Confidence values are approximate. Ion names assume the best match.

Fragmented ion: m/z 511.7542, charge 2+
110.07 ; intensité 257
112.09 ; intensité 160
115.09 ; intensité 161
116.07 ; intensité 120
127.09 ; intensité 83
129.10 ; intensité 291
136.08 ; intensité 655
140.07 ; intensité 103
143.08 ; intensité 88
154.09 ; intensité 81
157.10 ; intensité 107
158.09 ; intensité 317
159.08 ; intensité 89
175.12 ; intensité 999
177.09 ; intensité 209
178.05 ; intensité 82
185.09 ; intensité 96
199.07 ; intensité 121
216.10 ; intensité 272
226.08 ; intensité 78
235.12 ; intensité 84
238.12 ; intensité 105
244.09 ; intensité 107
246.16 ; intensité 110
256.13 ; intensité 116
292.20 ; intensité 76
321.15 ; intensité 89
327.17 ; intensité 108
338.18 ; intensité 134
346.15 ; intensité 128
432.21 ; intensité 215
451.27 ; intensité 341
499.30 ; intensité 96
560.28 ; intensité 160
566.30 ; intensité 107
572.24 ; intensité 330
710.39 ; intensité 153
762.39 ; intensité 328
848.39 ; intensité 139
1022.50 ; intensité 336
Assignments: y1 +R = 175.12; y2 +Y = 338.18; y3 +L = 451.27; y4 +D = 566.30; b2 +NE = 244.09; b5 +GRD = 572.24; b7 +LY = 848.39; y1-NH3 = 158.09; y2-NH3 = 321.15; y6-NH3 = 762.39; b2-H2O = 226.08; a2 = 216.10; precursor = 1022.50; imm R-NH3 = 112.09; imm Y = 136.08
Proposed sequence: NEGRDLYR 99%
Chemical formula: C42H67N15O15
Mass error: -0.3 ppm
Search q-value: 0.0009
Stretches of unproven order: N1-E2, G3-R4

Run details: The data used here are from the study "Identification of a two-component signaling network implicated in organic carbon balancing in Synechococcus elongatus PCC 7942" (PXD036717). This one is from Synechococcus elongatus PCC 7942 = FACHB-805. Conditions of this sample: strain: PCC 7942; material: cells; genotype: sucrose export strain (CscB-SPS); extract: streptavidin-enriched biotinylated proteins; comparison: ManS-APEX2 bait versus parent strain without fusion. The proteins had been digested by trypsin. Measured on Q Exactive. Fragments with a clear isotope pattern were recalculated as singly charged ions.